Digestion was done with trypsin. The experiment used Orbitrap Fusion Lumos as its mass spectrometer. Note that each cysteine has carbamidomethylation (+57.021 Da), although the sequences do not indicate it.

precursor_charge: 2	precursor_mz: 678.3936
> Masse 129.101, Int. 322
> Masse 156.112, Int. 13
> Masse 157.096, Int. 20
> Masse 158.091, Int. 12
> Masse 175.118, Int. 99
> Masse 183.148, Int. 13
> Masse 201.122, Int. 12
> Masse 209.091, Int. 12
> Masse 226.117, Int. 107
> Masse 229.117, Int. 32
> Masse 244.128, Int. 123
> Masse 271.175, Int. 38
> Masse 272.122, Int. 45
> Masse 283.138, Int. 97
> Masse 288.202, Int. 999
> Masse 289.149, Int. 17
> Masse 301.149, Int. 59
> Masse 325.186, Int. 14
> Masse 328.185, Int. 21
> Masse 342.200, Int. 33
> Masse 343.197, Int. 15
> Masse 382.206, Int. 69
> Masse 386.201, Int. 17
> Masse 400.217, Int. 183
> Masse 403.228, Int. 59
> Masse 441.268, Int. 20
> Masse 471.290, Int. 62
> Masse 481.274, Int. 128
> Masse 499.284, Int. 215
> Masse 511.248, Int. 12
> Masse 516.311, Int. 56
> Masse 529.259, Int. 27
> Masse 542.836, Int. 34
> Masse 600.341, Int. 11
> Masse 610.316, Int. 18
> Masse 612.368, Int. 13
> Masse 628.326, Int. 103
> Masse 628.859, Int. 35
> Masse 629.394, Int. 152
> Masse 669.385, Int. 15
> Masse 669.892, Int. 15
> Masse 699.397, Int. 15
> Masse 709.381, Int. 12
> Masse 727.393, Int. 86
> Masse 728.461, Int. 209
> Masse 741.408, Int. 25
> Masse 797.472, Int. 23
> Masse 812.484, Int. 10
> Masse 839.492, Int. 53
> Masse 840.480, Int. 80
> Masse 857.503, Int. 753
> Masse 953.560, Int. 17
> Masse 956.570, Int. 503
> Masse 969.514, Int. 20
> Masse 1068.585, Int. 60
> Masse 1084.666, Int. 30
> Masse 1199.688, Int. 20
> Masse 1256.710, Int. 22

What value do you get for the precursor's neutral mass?
Applying (m/z − 1.00728) × 2 yields 1354.773 Da.

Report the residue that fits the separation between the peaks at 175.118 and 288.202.
A gap of 113.084 fits leucine or isoleucine (L/I), residue mass 113.084.

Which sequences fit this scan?
VGDKVEVLIDIR
Confidence: high

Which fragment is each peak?
129.101 a2 | 157.096 b2 | 158.091 y1-NH3 | 175.118 y1 | 201.122 int VE-CO | 229.117 int VE | 244.128 a3 | 271.175 y2-NH3 | 272.122 b3 | 288.202 y2 | 301.149 int GDK | 328.185 int VEV | 342.200 int EVL | 343.197 int DKV | 382.206 b4-H2O | 386.201 y3-NH3 | 400.217 b4 | 403.228 y3 | 441.268 int VEVL | 471.290 a5 | 481.274 b5-H2O | 499.284 b5 | 516.311 y4 | 542.836 y9(2+) | 610.316 b6-H2O | 612.368 y5-NH3 | 628.326 b6 | 628.859 y11(2+) | 629.394 y5 | 669.385 p-H2O(2+) | 669.892 p-H2O(2+) 13C | 699.397 a7 | 709.381 b7-H2O | 727.393 b7 | 728.461 y6 | 812.484 a8 | 839.492 y7-H2O | 840.480 b8 | 857.503 y7 | 953.560 b9 | 956.570 y8 | 1068.585 b10 | 1084.666 y9 | 1199.688 y10 | 1256.710 y11

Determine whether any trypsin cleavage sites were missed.
Total missed: 1 (after K4).